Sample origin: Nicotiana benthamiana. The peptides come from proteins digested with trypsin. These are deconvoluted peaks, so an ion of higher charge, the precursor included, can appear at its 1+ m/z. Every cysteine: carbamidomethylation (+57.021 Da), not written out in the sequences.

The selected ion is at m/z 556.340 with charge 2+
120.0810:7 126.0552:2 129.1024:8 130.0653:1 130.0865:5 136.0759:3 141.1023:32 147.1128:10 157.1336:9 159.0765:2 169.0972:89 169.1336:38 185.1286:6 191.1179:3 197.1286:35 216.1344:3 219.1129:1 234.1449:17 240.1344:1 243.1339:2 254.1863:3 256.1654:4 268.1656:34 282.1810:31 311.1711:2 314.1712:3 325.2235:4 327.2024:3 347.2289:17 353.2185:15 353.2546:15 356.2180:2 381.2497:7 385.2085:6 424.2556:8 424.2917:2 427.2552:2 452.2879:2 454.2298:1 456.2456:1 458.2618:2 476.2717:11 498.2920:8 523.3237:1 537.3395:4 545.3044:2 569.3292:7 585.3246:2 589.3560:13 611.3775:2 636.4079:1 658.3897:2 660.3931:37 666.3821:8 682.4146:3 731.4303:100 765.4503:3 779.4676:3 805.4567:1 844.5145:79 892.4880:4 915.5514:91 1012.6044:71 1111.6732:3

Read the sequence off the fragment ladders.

Precursor m/z 556.340, charge 2+, neutral mass 1110.665 Da.

The y series is read from the C-terminus and starts from water plus a proton (19.018):
y1 147.1128: +128.0950 = K
y2 234.1449: +87.0321 = S
y3 347.2289: +113.0840 = L/I
y4 476.2717: +129.0428 = E
y5 589.3560: +113.0843 = L/I
y6 660.3931: +71.0371 = A
y7 731.4303: +71.0372 = A
y8 844.5145: +113.0842 = L/I
y9 915.5514: +71.0369 = A
y10 1012.6044: +97.0530 = P
MH+ exceeds the last y ion by 99.07, corresponding to V

Reading from the N-terminal end, the b series starts at a proton (1.007):
b2 197.1286: +196.1213 = a mass that would fit P + V
b3 268.1656: +71.0370 = A
b4 381.2497: +113.0841 = L/I
b5 452.2879: +71.0382 = A
b6 523.3237: +71.0358 = A
b7 636.4079: +113.0842 = L/I
b8 765.4503: +129.0424 = E
Subtracting water and the last b ion from MH+: 328.21 = a gap of unknown composition

The peptide VPAIAALELSK is the match, with a theoretical mass of 1110.665 Da. The masses do not tell L from I, so that choice is not read from the ladders.

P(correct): 0.99
Interpreted peaks: y1-H2O at 129.1024 | y1-NH3 at 130.0865 | int(PA-CO) at 141.1023 | y1 at 147.1128 | int(AI-CO) at 157.1336 | int(PA) at 169.0972 | a2 at 169.1336 | int(AI) at 185.1286 | b2 at 197.1286 | y2-H2O at 216.1344 | y2 at 234.1449 | int(LE) at 243.1339 | int(AIA) at 256.1654 | b3 at 268.1656 | int(PAI) at 282.1810 | int(ALE) at 314.1712 | int(AIAA) at 327.2024 | y3 at 347.2289 | int(PAIA) at 353.2185 | a4 at 353.2546 | int(LEL) at 356.2180 | b4 at 381.2497 | int(AALE) at 385.2085 | int(PAIAA) at 424.2556 | a5 at 424.2917 | int(ALEL) at 427.2552 | b5 at 452.2879 | y4-H2O at 458.2618 | y4 at 476.2717 | y10-NH3²⁺ at 498.2920 | b6 at 523.3237 | int(PAIAAL) at 537.3395 | y5 at 589.3560 | b7 at 636.4079 | y6 at 660.3931 | y7 at 731.4303 | b8 at 765.4503 | y8 at 844.5145 | y9 at 915.5514 | y10 at 1012.6044 | p at 1111.6732